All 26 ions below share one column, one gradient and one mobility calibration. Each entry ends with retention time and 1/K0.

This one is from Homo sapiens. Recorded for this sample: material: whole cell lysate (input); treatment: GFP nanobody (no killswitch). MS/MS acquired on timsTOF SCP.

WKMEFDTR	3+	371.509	29.4	0.717
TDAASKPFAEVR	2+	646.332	19.1	0.953
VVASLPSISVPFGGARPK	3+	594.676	43.9	0.929
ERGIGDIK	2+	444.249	14.3	0.787
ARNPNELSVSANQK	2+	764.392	14.6	1.013
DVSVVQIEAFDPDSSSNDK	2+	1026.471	42.9	1.178
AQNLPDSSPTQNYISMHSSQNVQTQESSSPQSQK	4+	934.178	28.2	1.095
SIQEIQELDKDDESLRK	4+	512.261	28.3	0.763
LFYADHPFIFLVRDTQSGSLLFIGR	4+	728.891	60.6	0.987
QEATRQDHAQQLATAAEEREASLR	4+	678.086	25.4	0.933
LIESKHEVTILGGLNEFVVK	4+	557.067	45.7	0.873
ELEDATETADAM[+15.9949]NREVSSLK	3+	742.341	37.5	0.900
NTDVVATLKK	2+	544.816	18.5	0.876
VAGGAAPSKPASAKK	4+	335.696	10.6	0.730
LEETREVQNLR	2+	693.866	18.2	0.995
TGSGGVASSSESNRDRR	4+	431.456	10.5	0.753
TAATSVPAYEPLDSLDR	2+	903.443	39.2	1.100
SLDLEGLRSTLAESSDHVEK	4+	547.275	40.1	0.870
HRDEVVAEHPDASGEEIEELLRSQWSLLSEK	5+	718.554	53.2	0.992
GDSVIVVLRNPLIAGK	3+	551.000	45.7	0.783
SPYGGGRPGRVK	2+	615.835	11.1	0.949
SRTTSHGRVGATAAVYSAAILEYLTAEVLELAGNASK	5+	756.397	63.9	1.069
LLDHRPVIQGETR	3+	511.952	19.0	0.842
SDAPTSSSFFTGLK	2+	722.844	38.9	1.001
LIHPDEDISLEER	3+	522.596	29.6	0.784
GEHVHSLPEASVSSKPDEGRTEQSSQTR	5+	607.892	15.0	0.919